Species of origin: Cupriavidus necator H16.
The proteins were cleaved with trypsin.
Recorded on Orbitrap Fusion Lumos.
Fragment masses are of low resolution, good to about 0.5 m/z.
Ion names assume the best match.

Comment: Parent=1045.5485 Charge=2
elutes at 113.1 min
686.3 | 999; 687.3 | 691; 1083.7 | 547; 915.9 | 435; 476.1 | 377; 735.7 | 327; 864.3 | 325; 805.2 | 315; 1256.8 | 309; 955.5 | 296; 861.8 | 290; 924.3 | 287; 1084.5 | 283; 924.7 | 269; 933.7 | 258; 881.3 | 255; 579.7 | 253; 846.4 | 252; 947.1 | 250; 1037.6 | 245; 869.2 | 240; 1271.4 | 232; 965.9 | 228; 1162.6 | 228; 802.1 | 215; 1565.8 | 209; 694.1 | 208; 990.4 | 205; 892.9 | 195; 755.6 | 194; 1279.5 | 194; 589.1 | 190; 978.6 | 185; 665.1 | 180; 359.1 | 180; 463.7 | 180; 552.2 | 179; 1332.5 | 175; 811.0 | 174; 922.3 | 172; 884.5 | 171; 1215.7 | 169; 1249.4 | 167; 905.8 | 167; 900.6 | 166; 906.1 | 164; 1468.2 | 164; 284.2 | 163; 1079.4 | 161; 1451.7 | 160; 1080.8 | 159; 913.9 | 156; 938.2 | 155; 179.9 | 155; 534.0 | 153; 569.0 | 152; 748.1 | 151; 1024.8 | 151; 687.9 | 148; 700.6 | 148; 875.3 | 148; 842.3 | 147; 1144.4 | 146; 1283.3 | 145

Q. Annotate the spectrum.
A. 476.1 y4 | 589.1 y5 | 686.3 y6 | 842.3 y8 | 924.7 y19²⁺ | 955.5 y9 | 990.4 b10-NH3 | 1083.7 y11 | 1084.5 y11 isotope | 1279.5 y13 | 1451.7 y15 | 1565.8 y16

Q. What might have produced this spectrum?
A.
#1 ELPANNDGPVGALGVPLTAER | firm

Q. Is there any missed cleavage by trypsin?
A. The peptide contains none.

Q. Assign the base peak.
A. That peak, m/z 686.3, is y6: the last 6 residues (PLTAER), charge 1+.

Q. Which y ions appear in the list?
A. y4, y5, y6, y8, y9, y11, y13, y15, y16 and y19.